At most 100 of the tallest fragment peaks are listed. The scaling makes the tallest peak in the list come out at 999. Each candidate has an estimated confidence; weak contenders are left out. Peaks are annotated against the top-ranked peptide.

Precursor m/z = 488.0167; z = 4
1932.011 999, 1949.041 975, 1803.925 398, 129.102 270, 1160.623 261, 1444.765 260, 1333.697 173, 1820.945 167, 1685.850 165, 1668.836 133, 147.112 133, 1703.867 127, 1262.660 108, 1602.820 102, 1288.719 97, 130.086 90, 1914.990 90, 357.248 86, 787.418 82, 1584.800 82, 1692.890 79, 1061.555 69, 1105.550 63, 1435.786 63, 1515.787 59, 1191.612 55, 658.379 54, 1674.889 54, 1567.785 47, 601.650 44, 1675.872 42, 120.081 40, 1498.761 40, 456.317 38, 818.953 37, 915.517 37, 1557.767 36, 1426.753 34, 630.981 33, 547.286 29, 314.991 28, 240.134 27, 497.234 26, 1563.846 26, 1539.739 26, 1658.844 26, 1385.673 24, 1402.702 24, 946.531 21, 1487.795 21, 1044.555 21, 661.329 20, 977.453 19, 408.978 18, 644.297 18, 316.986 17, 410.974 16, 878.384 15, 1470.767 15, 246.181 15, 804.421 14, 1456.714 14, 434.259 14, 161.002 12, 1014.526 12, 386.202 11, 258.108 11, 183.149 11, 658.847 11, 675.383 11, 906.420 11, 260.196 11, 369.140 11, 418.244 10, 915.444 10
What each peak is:
| m/z | ion |
|---|---|
| 147.112 | y1 |
| 246.181 | y2 |
| 434.259 | y4 |
| 946.531 | y9 |
| 1061.555 | y10 |
| 1160.623 | y11 |
| 1288.719 | y12 |
| 1435.786 | y13 |
| 1563.846 | y14 |
| 1692.890 | y15 |
| 1820.945 | y16 |
| 386.202 | b3 |
| 661.329 | b5 |
| 1402.702 | b12 |
| 1515.787 | b13 |
| 1602.820 | b14 |
| 1703.867 | b15 |
| 601.650 | b16(3+) |
| 129.102 | y1-H2O |
| 130.086 | y1-NH3 |
| 1674.889 | y15-H2O |
| 1675.872 | y15-NH3 |
| 1803.925 | y16-NH3 |
| 240.134 | b2-NH3 |
| 120.081 | b2-H2O(2+) |
| 497.234 | b4-NH3 |
| 644.297 | b5-NH3 |
| 1385.673 | b12-NH3 |
| 1498.761 | b13-NH3 |
| 1584.800 | b14-H2O |
| 1685.850 | b15-H2O |
| 1487.795 | a13 |
| 1949.041 | precursor |
Proposed sequence: KQEQFKVDREGGLSTVK
Chance of being right: 0.99
Competing matches: none close
Modified residues: none; Chemical formula: C84H141N25O28; Share of listed intensity explained: 57%; Backbone bonds with an ion: 13 of 16; Measured neutral mass: 1948.038 Da; Order not fixed by the main ion series: R9-G12
Probable co-eluting peptide: KAAFEKESDVPLK, charge 3, m/z 487.94; its peaks: y2 260.196, y3 357.248, b4 418.244, y4 456.317, b5 547.286, y6 658.379, b6 675.383, y7 787.418, b7 804.421, y8 915.517, y9 1044.555, b10 1105.550, y11 1262.660, y12 1333.697

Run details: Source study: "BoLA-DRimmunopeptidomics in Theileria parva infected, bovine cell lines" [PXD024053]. The sample comes from Bos taurus. No protease digestion was performed before the peptides were measured.